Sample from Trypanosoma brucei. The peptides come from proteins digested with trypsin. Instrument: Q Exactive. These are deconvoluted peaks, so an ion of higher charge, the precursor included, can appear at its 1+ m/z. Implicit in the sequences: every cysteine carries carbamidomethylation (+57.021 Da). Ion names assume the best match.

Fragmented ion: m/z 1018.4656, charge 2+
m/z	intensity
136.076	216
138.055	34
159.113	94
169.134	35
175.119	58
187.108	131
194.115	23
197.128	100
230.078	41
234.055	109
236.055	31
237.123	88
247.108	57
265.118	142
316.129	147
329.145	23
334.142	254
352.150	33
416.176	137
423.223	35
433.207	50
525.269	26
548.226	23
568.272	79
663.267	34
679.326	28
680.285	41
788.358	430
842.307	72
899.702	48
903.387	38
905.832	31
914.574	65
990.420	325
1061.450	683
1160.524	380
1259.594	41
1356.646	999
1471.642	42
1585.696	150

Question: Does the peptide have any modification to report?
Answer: Negative.

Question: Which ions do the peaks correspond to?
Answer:
- y1, 175.119
- y4, 568.272
- y6, 788.358
- y7, 903.387
- y8, 990.420
- y9, 1061.450
- y10, 1160.524
- y11, 1259.594
- y12, 1356.646
- y14, 1585.696
- b2, 265.118
- b3, 352.150
- b6, 680.285
- b2-H2O, 247.108
- b3-H2O, 334.142
- b4-H2O, 433.207
- b5-NH3, 548.226
- b6-NH3, 663.267
- a2, 237.123
- internal SV-CO, 159.113
- internal PV-CO, 169.134
- internal SV, 187.108
- internal PV, 197.128
- internal ND, 230.078
- internal VND, 329.145
- internal SVND, 416.176
- Y immonium, 136.076

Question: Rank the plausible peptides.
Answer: YTSVNDPVVASDGYTYER
Estimated confidence: confident, 99%

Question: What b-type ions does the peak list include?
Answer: b2, b3 and b6.

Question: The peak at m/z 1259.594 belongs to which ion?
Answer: m/z 1259.594 is identified as y11, representing the last 11 residues (VVASDGYTYER), charge 1+.